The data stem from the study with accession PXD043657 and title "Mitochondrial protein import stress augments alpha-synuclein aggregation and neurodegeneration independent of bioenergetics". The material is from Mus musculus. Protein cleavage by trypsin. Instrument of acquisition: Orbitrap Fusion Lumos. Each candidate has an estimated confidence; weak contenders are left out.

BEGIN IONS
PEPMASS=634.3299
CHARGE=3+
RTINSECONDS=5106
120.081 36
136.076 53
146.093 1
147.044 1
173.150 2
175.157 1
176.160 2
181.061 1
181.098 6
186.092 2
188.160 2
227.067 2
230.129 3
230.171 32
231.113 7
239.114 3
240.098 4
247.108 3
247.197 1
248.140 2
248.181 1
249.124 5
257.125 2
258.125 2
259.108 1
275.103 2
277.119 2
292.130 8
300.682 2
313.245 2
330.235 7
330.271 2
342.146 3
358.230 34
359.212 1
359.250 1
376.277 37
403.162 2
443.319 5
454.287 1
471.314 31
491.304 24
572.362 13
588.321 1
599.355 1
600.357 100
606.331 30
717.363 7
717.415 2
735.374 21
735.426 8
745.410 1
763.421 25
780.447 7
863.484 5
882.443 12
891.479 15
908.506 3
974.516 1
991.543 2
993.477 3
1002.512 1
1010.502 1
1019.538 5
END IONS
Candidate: (tmt)-QLEYQQFEDDK(tmt), secure
PTMs: a TMT 6/10/11-plex tag on the N-terminus and a TMT 6/10/11-plex tag on K11 | Formula: C79[13C]8H131N17[15N]2O28
What each peak is: 376.28 (y1+); 491.30 (y2+); 606.33 (y3+); 735.37 (y4+); 882.44 (y5+); 1010.50 (y6+); 358.23 (b1+); 471.31 (b2+); 600.36 (b3+); 763.42 (b4+); 891.48 (b5+); 1019.54 (b6+); 359.25 (y1-NH3+); 588.32 (y3-H2O+); 717.36 (y4-H2O+); 993.48 (y6-NH3+); 454.29 (b2-NH3+); 745.41 (b4-H2O+); 1002.51 (b6-NH3+); 330.24 (a1+); 443.32 (a2+); 572.36 (a3+); 735.43 (a4+); 863.48 (a5+); 991.54 (a6+); 249.12 (internal FE-CO); 257.13 (internal QQ); 259.11 (internal FE-H2O); 277.12 (internal FE); 292.13 (internal YQ); 120.08 (imm. F); 136.08 (imm. Y); 230.17 (intact tag)